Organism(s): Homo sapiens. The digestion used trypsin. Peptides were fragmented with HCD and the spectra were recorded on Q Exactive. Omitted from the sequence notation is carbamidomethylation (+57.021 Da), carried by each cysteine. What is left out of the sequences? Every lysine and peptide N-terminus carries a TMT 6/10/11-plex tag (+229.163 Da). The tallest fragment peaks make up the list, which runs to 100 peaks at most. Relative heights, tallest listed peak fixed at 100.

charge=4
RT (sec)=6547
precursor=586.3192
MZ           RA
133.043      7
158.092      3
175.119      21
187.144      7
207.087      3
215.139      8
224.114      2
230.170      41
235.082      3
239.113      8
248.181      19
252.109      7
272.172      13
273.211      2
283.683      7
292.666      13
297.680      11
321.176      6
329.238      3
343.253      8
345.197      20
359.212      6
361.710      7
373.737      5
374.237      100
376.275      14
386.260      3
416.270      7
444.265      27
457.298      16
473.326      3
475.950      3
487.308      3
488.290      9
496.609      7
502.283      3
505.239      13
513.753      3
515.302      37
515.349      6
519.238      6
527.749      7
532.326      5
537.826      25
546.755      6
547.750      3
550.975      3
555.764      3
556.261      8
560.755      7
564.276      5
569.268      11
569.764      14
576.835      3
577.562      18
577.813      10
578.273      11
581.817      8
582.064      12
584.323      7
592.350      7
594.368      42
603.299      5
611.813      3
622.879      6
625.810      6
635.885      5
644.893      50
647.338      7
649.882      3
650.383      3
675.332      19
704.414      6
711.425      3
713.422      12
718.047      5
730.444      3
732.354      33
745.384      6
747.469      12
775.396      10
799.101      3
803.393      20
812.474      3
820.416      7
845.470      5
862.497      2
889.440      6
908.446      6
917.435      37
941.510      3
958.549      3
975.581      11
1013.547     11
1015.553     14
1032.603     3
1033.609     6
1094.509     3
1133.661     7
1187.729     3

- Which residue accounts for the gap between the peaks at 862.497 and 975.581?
  Difference 113.084, in line with leucine or isoleucine (L/I) (residue mass 113.084).

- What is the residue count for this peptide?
  The peptide is 17 residues long.

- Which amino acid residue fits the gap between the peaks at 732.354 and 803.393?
  The interval measures 71.039 and matches alanine (A), residue mass 71.037.

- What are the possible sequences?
  DVACGANHTLVLDSQKR (prob. 0.99)

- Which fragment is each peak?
  374.237 y4++, 644.893 y9++, 594.368 y8++, 230.170 tag ion, 515.302 b3+, 917.435 b7+, 732.354 b5+, 444.265 b2+, 537.826 y7++, 175.119 y1+, 803.393 b6+, 345.197 b1+, 675.332 b4+, 569.764 b9-NH3++, 713.422 y10++, 582.064 precursor-NH3++++, 747.469 y4+, 975.581 y6+, 569.268 b9-H2O++, 578.273 b9++, 775.396 a6+, 488.290 y6++, 215.139 int TL, 239.113 int HT, 581.817 precursor-H2O++++, 527.749 b8++, 647.338 a4+, 416.270 a2+, 187.144 int TL-CO, 252.109 int NH, 133.043 imm(C(cam)), 625.810 b10-H2O++, 515.349 y2-NH3+, 889.440 a7+, 519.238 b8-NH3++, 704.414 y10-H2O++, 635.885 y9-H2O++, 845.470 y5-NH3+, 1187.729 y8+, 958.549 y6-NH3+, 487.308 a3+, 475.950 y10+++, 158.092 y1-NH3+, 730.444 y4-NH3+, 224.114 int NH-CO, 862.497 y5+

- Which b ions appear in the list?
  b1, b2, b3, b4, b5, b6, b7, b8 and b9.